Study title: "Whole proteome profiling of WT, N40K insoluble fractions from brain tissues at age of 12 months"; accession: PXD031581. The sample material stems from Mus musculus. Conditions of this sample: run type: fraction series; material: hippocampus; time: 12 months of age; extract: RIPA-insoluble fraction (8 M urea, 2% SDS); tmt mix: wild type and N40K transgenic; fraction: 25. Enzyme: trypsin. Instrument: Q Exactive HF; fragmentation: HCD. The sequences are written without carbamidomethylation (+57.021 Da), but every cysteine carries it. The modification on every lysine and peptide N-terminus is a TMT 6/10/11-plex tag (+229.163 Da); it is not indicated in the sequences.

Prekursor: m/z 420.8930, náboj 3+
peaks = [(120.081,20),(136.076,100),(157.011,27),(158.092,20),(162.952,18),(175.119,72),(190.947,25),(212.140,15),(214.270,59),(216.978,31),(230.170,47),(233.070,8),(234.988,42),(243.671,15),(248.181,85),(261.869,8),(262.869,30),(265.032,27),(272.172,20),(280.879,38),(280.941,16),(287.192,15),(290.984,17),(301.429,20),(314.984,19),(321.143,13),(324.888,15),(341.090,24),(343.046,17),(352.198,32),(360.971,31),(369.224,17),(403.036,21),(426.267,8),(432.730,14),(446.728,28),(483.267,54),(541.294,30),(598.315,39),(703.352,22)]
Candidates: {"GRDGYGGPPR": 0.99}
Mods: only the fixed ones | Chemical formula: C51[13C]4H86N17[15N]O16 | Precursor mass error: -0.2 ppm | Bonds covered: 6 of 9 | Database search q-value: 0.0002 | Neutral mass: 1259.657 Da | Order taken from the database: R2-D3, G4-Y5
Marked peaks: 136.076 -> Y immonium, 158.092 -> y1-NH3, 175.119 -> y1, 230.170 -> intact tag, 272.172 -> y2, 287.192 -> b1, 352.198 -> y3-NH3, 369.224 -> y3, 426.267 -> b2-NH3, 446.728 -> b7++, 483.267 -> y5, 541.294 -> b3-NH3, 598.315 -> b4-NH3, 703.352 -> y7